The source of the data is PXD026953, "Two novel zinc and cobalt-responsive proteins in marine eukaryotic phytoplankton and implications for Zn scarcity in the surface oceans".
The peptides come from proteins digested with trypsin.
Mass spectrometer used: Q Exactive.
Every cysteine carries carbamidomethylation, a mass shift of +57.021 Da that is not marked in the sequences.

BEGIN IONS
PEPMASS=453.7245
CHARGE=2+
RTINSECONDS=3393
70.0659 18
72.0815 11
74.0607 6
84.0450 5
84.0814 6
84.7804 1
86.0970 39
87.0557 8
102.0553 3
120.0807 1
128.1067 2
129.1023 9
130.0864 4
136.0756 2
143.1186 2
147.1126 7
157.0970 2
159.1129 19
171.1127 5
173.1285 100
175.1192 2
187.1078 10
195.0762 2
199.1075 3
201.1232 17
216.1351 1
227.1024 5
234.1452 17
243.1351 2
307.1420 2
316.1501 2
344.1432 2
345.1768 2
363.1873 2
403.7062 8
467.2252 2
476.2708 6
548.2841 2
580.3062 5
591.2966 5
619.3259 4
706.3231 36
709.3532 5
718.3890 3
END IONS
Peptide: SLDDLESK
Reliability: confident, 99%
PTMs: none
Molecular formula: C37H63N9O17
Calculated mass: 905.4342 Da
Mass error: +0.3 ppm
Bond coverage: 6 of 7
Protein match: Uncharacterized protein (THAPSDRAFT_9394, B8CB74)
Cleavage: one end was not made by the enzyme
Residues whose order the peaks leave open: S1-L2
What each peak is: Imm-E-H2O (84.0450), Imm-K-NH3 (84.0814), Imm-L/I (86.0970), Imm-E (102.0553), y1-H2O (129.1023), y1-NH3 (130.0864), y1 (147.1126), a2 (173.1285), b2 (201.1232), y2-H2O (216.1351), y2 (234.1452), internal LE (243.1351), b3 (316.1501), internal LDD (344.1432), y3-H2O (345.1768), y3 (363.1873), y4 (476.2708), y5 (591.2966), y6 (706.3231)